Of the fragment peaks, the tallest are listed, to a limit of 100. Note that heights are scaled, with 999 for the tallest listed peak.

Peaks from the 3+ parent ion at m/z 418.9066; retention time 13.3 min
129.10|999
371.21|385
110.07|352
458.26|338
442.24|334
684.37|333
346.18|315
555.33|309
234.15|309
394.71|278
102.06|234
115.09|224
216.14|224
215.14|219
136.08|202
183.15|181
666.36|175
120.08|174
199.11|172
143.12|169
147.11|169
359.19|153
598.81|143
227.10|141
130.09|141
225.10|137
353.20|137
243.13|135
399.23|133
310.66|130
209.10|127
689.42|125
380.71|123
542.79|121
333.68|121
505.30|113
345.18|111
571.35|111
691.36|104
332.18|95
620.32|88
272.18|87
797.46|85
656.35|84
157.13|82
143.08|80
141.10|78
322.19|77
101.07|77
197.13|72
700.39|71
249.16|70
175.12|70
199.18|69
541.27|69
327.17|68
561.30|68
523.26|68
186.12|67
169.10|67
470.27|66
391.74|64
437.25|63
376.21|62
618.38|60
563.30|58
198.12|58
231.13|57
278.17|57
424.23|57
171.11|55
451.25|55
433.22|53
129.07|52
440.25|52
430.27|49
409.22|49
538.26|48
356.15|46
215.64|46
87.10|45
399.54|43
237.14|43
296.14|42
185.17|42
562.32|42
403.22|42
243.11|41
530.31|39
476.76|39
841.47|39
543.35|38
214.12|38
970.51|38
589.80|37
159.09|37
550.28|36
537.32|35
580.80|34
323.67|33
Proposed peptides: not identified
Measured neutral mass: 1253.698 Da

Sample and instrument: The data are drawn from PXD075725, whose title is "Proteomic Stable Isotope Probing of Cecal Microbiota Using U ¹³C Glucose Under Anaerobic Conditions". Proteins extracted from anaerobic cultures, FASP trypsin digestion (30 kDa filters), desalted; 1 µg peptides on XSelect CSH C18 nanoLC, 90 min gradient, Orbitrap Fusion DDA, HCD MS2 at 30,000 resolution, 5 m/z isolation window. The sample: organism: mouse cecal microbiota; treatment: 100% U-13C glucose labelling; medium: deoxygenated M9 medium with 0.3 g/L sodium thioglycolate; setting: anaerobic incubation. Cleavage enzyme: trypsin. Fragmentation was carried out by HCD, with Orbitrap Fusion Lumos as the instrument.